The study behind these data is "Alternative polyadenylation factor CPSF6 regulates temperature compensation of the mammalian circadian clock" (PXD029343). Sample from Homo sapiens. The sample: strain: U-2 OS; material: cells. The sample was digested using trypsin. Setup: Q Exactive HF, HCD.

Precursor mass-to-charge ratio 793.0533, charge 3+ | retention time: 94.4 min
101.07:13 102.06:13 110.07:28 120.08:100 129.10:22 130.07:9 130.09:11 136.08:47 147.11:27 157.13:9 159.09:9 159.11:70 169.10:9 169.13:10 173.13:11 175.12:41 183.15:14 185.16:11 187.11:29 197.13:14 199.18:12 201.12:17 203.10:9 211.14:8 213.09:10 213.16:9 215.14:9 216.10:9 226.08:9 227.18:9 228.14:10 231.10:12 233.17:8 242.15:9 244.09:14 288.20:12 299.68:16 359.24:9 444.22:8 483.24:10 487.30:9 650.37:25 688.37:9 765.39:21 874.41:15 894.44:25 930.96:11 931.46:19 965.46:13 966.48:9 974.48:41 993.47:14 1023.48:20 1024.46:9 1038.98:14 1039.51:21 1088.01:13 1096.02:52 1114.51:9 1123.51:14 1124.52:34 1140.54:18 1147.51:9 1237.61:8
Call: no peptide assigned
Observed mass: 2376.138 Da